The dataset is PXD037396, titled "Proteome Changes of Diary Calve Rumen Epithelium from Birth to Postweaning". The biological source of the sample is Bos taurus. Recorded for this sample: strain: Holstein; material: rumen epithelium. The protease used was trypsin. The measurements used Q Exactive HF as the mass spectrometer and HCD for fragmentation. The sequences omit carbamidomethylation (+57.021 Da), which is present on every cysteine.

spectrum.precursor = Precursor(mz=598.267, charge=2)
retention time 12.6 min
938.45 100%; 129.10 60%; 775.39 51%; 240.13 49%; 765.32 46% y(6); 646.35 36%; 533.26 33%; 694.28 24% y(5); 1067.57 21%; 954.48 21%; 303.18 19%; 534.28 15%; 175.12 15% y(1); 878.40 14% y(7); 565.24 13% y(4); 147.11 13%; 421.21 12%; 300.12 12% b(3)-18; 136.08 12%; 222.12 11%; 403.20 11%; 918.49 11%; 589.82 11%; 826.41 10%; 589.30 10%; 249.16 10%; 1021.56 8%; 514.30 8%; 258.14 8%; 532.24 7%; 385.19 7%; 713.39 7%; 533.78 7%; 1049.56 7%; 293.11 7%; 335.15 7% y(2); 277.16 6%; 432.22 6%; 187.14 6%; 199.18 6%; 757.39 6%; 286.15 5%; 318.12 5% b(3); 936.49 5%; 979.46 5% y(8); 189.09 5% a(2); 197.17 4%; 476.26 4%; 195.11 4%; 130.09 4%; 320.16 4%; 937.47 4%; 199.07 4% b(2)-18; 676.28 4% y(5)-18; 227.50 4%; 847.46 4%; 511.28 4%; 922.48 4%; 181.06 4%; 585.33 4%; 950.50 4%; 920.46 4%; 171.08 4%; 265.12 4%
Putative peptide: ESTLAETECR
Match confidence: very strong, 99%
Alternative assignments: none in contention
Calculated mass: 1194.5187 Da
Cleavages seen: 7 of 9
Measured neutral mass: 1194.519 Da
Peptide ends: one end was not made by the enzyme
Stretches of unproven order: E1-S2, T7-E8